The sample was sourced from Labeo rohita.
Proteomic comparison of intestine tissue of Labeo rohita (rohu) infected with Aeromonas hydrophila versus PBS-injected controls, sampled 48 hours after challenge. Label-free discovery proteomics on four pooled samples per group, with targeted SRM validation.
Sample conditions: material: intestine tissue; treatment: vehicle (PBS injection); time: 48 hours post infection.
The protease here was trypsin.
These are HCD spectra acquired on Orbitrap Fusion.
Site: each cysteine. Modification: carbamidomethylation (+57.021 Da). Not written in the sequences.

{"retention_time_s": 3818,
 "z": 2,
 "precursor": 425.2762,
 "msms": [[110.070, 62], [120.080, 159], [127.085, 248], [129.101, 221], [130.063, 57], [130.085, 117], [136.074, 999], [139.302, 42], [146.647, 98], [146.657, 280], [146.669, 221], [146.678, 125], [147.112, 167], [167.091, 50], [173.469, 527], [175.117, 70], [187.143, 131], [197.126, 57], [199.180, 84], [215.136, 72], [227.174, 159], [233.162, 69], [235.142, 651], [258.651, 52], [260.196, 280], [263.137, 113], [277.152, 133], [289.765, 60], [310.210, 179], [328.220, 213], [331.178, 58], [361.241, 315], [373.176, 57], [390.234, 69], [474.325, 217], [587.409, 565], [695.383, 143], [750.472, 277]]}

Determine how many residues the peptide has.
7 residues in total.

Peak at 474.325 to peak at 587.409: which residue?
Here the gap is 113.084, a match for leucine or isoleucine (L/I) with its residue mass of 113.084.

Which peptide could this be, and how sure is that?
VYLLTLK [high]

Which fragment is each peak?
y1 (147.112); y2 (260.196); y3 (361.241); y4 (474.325); y5 (587.409); y6 (750.472); b2 (263.137); y1-H2O (129.101); y1-NH3 (130.085); a2 (235.142); int LT-CO (187.143); int LT-H2O (197.126); int LL-CO (199.180); int LT (215.136); int LL (227.174); int YL (277.152); int LLT-H2O (310.210); int LLT (328.220); int YLL (390.234); Y immonium (136.074)

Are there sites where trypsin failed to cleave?
No missed cleavages.